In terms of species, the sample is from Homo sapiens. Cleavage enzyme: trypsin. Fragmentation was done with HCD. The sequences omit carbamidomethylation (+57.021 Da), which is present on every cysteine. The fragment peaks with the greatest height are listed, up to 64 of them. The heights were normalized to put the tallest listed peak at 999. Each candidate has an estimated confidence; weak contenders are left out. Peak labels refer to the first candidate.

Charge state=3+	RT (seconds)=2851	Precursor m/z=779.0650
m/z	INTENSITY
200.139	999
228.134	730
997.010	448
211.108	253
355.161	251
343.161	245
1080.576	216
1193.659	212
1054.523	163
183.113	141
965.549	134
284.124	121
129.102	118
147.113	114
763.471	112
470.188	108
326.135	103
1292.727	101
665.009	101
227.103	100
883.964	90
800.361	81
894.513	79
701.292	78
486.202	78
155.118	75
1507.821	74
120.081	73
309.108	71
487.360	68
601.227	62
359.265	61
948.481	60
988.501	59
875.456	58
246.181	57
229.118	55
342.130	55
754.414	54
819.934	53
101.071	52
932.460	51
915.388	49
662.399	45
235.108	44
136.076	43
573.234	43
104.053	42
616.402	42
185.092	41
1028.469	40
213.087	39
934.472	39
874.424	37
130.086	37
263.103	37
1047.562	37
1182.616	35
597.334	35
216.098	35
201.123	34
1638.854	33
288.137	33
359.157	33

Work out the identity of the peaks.
a2 at 200.139, b2 at 228.134, y17++ at 997.010, b2-NH3 at 211.108, internal PEQ at 355.161, b3 at 343.161, y9 at 1080.576, y10 at 1193.659, y18++ at 1054.523, y8 at 965.549, y1-H2O at 129.102, y1 at 147.113, y6 at 763.471, internal DPEQ at 470.188, b3-NH3 at 326.135, y11 at 1292.727, y17+++ at 665.009, internal PE at 227.103, y15++ at 883.964, y7 at 894.513, internal PEQMSQ at 701.292, internal PEQM at 486.202, y13 at 1507.821, immonium F at 120.081, y4 at 487.360, y3 at 359.265, y16++ at 948.481, y17-NH3++ at 988.501, y15-NH3++ at 875.456, y2 at 246.181, internal LD at 229.118, internal DPE at 342.130, y13++ at 754.414, y14++ at 819.934, immonium Q at 101.071, b8 at 915.388, internal PEQMS at 573.234, immonium M at 104.053, y5 at 616.402, internal DP-CO at 185.092, internal DP at 213.087, y1-NH3 at 130.086, y10++ at 597.334, internal SQ at 216.098, internal LD-CO at 201.123, y14 at 1638.854

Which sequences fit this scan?
NLDPEQMSQVLDAMFEKLVK (prob. 0.99)